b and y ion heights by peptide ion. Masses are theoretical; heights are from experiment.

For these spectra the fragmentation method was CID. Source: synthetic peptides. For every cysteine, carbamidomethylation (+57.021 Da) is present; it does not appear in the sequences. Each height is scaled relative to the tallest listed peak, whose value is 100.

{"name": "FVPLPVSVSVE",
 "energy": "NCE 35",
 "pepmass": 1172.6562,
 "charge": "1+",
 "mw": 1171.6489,
 "mass_to_charge": [433.229,653.402,716.383,740.434,829.467,839.503,926.519,1025.588],
 "h": [1.0,6.0,34.0,8.0,1.0,28.0,100.0,32.0],
 "label": ["y(4)","b(6)","y(7)","b(7)","y(8)","b(8)","y(9)","y(10)"]}

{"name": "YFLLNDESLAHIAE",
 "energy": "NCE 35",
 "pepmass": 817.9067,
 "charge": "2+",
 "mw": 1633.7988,
 "mass_to_charge": [311.139,332.182,424.223,435.222,469.241,492.735,537.307,540.278,549.757,606.299,651.350,652.320,653.362,662.841,708.862,736.375,740.394,744.380,766.377,869.436,895.420,982.452,984.463,1095.536,1098.506,1166.573,1211.590,1303.632,1324.674,1416.716,1487.753],
 "h": [34.0,3.0,36.0,3.0,22.0,3.0,16.0,23.0,1.0,8.0,14.0,41.0,29.0,34.0,33.0,18.0,36.0,51.0,21.0,24.0,7.0,8.0,41.0,10.0,100.0,15.0,62.0,16.0,45.0,13.0,3.0],
 "label": ["b(2)","y(3)","b(3)","y(8)++","y(4)","y(9)++","b(4)","y(5)","y(10)++","y(11)++","b(5)","b(11)++","y(6)","y(12)++","b(12)++","y(13)++","y(7)","b(13)++","b(6)","y(8)","b(7)","b(8)","y(9)","b(9)","y(10)","b(10)","y(11)","b(11)","y(12)","b(12)","b(13)"]}

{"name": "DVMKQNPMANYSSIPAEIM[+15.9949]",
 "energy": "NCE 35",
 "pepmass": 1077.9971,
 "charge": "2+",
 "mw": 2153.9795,
 "mass_to_charge": [576.270,602.297,689.354,690.308,716.340,776.386,863.418,905.429,938.932,944.433,970.949,995.474,1015.470,1020.484,1026.481,1129.513,1140.524,1211.561,1292.576,1379.608,1439.655,1466.640,1553.697,1579.724,1681.756,1747.814,1876.857],
 "h": [94.0,1.0,6.0,1.0,5.0,3.0,5.0,1.0,3.0,4.0,2.0,11.0,8.0,2.0,5.0,4.0,5.0,3.0,8.0,6.0,7.0,5.0,1.0,100.0,1.0,3.0,3.0],
 "label": ["y(5)","b(5)","y(6)","b(12)++","b(6)","y(7)","y(8)","y(16)++","b(17)++","b(8)","y(17)++","b(18)++","b(9)","y(18)++","y(9)","b(10)","y(10)","y(11)","b(11)","b(12)","y(13)","b(13)","y(14)","b(14)","y(15)","b(16)","b(17)"]}

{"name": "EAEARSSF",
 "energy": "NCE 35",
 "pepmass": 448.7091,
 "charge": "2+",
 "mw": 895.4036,
 "mass_to_charge": [166.086,201.087,253.118,284.148,330.130,340.150,348.669,366.170,384.188,496.251,557.268,567.289,696.331,731.332],
 "h": [100.0,13.3,26.7,5.0,6.7,33.3,50.0,15.0,6.7,56.7,3.3,53.3,28.3,10.0],
 "label": ["y(1)","b(2)","y(2)","y(5)++","b(3)","y(3)","y(6)++","b(7)++","y(7)++","y(4)","b(5)","y(5)","y(6)","b(7)"]}

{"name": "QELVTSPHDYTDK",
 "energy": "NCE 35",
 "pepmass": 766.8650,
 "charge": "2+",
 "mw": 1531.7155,
 "mass_to_charge": [262.140,363.187,526.251,532.238,581.772,638.314,641.278,693.812,702.836,875.389,962.421,1007.479,1063.469,1162.537,1170.543,1271.590,1275.622,1386.617],
 "h": [4.3,13.0,17.4,21.7,30.4,100.0,21.7,8.7,17.4,43.5,30.4,13.0,73.9,17.4,17.4,8.7,4.3,13.0],
 "label": ["y(2)","y(3)","y(4)","y(9)++","y(10)++","y(11)++","y(5)","b(12)++","y(12)++","y(7)","y(8)","b(9)","y(9)","y(10)","b(10)","b(11)","y(11)","b(12)"]}

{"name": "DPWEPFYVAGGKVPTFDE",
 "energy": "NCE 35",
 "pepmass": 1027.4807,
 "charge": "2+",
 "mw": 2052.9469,
 "mass_to_charge": [399.166,410.156,510.753,511.203,528.209,560.288,608.256,625.262,707.325,723.856,763.880,772.330,822.906,828.401,835.420,892.441,896.441,921.441,935.393,949.463,953.954,969.967,1034.462,1105.499,1119.568,1162.520,1219.542,1282.631,1347.637,1429.700,1446.705,1526.753,1644.806,1655.795],
 "h": [11.0,5.0,3.0,3.0,35.0,2.0,100.0,2.0,20.0,2.0,6.0,7.0,5.0,4.0,7.0,15.0,35.0,20.0,17.0,40.0,27.0,12.0,14.0,25.0,24.0,10.0,6.0,13.0,14.0,14.0,100.0,75.0,3.0,8.0],
 "label": ["b(3)","y(3)","y(10)++","y(4)","b(4)","y(11)++","y(5)","b(5)","y(6)","b(13)++","y(14)++","b(6)","b(15)++","y(15)++","y(7)","y(8)","b(16)++","y(16)++","b(7)","y(9)","b(17)++","y(17)++","b(8)","b(9)","y(11)","b(10)","b(11)","y(12)","b(12)","y(13)","b(13)","y(14)","b(15)","y(15)"]}